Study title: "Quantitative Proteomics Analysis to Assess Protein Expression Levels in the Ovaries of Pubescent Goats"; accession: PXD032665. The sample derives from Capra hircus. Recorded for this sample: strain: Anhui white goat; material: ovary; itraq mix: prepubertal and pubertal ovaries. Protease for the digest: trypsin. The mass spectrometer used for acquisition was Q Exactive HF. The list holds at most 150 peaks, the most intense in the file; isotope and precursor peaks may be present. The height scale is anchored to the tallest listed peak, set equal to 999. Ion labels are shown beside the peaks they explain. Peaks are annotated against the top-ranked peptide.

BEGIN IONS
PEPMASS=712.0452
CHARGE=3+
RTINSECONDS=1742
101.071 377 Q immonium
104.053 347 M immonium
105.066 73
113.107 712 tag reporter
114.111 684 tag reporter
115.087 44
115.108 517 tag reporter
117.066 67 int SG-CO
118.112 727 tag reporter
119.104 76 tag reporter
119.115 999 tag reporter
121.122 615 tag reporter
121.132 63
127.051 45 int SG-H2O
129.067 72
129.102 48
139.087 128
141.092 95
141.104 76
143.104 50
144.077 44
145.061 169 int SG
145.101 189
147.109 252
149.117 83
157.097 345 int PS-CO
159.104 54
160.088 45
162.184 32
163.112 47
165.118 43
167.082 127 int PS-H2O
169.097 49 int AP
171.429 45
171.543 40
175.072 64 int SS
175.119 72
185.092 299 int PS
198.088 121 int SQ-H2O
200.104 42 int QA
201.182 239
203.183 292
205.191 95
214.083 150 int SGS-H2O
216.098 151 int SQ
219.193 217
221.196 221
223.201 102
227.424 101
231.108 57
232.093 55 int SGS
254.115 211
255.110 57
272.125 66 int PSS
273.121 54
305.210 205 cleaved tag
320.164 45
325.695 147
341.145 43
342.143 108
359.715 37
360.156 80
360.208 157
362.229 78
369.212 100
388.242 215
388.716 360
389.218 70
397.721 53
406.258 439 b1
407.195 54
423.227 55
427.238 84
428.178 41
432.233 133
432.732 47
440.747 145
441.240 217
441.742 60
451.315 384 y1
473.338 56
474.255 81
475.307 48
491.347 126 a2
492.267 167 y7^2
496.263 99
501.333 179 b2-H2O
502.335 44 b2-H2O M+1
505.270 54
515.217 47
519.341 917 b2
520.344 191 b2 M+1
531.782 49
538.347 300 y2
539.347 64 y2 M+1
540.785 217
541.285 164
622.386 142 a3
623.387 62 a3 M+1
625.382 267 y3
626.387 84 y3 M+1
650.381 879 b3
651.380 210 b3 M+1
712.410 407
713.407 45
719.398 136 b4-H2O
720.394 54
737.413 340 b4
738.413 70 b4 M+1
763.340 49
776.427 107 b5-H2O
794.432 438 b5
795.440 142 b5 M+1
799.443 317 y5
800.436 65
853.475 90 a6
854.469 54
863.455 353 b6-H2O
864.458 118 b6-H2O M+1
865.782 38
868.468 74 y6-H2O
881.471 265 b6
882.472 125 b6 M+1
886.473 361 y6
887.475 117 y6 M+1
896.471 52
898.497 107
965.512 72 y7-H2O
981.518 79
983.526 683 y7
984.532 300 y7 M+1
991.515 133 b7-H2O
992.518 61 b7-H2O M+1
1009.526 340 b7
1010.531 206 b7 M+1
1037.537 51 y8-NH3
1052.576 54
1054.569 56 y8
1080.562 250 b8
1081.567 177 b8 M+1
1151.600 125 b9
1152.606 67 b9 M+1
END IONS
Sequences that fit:
1. [+304.2054]-TLMSGSQAAPSSSSSK[+304.2054]	almost certain
Mods: an iTRAQ 8-plex tag on the N-terminus and an iTRAQ 8-plex tag on K16
Chemical formula: C74[13C]14H152N24[15N]2O32S
Bonds covered: 14 of 15
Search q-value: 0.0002
Stretches of unproven order: none